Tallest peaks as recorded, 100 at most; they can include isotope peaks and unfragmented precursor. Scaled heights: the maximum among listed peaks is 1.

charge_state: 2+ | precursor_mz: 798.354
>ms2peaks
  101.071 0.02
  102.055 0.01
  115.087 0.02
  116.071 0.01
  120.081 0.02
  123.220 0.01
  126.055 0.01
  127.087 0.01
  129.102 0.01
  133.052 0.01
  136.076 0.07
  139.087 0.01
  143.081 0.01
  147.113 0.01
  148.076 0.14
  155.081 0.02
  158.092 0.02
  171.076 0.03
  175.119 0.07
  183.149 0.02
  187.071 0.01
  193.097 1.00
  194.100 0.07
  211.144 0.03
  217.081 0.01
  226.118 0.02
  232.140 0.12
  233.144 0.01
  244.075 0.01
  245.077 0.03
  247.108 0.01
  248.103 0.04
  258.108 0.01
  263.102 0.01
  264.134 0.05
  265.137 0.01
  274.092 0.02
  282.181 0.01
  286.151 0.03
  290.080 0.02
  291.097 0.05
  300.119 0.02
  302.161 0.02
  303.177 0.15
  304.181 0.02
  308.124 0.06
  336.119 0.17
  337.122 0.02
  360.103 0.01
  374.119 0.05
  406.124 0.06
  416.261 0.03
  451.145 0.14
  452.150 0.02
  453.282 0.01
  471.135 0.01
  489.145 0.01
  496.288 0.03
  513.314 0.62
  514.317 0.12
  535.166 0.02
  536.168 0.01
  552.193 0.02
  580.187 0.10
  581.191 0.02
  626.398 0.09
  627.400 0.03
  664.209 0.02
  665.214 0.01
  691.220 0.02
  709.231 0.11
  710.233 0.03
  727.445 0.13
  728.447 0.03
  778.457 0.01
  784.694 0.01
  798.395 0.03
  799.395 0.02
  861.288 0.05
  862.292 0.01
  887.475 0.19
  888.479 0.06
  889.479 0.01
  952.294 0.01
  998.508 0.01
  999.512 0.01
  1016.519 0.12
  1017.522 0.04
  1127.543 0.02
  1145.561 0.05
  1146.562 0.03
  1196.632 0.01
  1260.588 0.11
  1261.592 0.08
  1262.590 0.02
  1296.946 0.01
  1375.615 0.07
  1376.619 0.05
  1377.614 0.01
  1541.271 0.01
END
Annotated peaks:
y1: 175.119
y2: 232.140
y3: 303.177
y4: 416.261
y5: 513.314
y6: 626.398
y7: 727.445
y8: 887.475
y9: 1016.519
y10: 1145.561
y11: 1260.588
y12: 1375.615
b2: 336.119
b3: 451.145
b4: 580.187
b5: 709.231
y1-NH3: 158.092
y3-NH3: 286.151
y5-NH3: 496.288
y9-H2O: 998.508
y10-H2O: 1127.543
b5-H2O: 691.220
b7-H2O: 952.294
a1: 193.097
a2: 308.124
a4: 552.193
int LP-CO: 183.149
int LP: 211.144
int DE-CO: 217.081
int DE: 245.077
int PIA: 282.181
int EC(cam): 290.080
int DDE: 360.103
int DEE: 374.119
int DDEE: 489.145
immonium E: 102.055
immonium Y: 136.076
a1 isotope: 194.100
y2 isotope: 233.144
y3 isotope: 304.181
b2 isotope: 337.122
b3 isotope: 452.150
y5 isotope: 514.317
b4 isotope: 581.191
y6 isotope: 627.400
b5 isotope: 710.233
y7 isotope: 728.447
y8 isotope: 888.479
y8 2nd isotope: 889.479
y9-H2O isotope: 999.512
y9 isotope: 1017.522
y10 isotope: 1146.562
y11 isotope: 1261.592
y11 2nd isotope: 1262.590
y12 isotope: 1376.619
y12 2nd isotope: 1377.614
Top candidate: (cam)-YDDEEC(cam)TLPIAGR (good)
PTMs: carbamidomethylation on the N-terminus and carbamidomethylation on C6 | Elemental formula: C66H102N18O26S | Calculated monoisotopic mass: 1594.6933 Da | Intensity explained: 83% | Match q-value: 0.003 | Protein's organism: Mus musculus

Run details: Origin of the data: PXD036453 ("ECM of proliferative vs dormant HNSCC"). Species listed for the study: Homo sapiens and Mus musculus. Conditions of this sample: strain: HEp3; material: tumor xenograft; health: head and neck squamous cell carcinoma; tumor state: proliferative; extract: decellularized ECM-enriched insoluble fraction. The protein sample was treated with trypsin for digestion. Data were collected on LTQ Orbitrap Velos.